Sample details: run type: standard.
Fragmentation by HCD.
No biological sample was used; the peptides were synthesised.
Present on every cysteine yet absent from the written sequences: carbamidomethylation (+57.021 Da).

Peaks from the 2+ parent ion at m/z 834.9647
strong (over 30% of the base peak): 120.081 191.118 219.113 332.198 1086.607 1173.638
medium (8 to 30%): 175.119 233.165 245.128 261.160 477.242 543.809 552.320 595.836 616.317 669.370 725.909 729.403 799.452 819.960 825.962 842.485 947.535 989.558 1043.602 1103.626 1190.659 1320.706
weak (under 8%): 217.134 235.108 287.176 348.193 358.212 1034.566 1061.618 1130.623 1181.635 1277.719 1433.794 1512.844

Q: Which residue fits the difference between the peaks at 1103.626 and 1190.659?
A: The gap equals 87.033 and corresponds to serine (S), which has a residue mass of 87.032.

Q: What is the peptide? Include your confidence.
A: AFLFSPFLLRSQSR
P(correct): 99%

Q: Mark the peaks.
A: 120.081 imm F, 175.119 y1, 191.118 a2, 219.113 b2, 233.165 internal FL-28, 235.108 internal FS, 245.128 y2-17, 261.160 internal FL, 332.198 b3, 348.193 internal LFS, 358.212 internal PFL, 477.242 y4, 543.809 y9-17(2+), 552.320 y9(2+), 595.836 y10(2+), 616.317 y5-17, 669.370 y11(2+), 725.909 y12(2+), 729.403 y6-17, 799.452 y13(2+), 825.962 p-18(2+), 842.485 y7-17, 989.558 y8-17, 1086.607 y9-17, 1103.626 y9, 1173.638 y10-17, 1190.659 y10, 1320.706 y11-17, 1433.794 y12-17

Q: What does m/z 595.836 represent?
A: The annotation at m/z 595.836 is y10(2+), which stands for the last 10 residues (SPFLLRSQSR), charge 2+.

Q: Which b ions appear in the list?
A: b2 and b3.

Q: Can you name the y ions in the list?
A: y1, y4, y9, y10, y11, y12 and y13.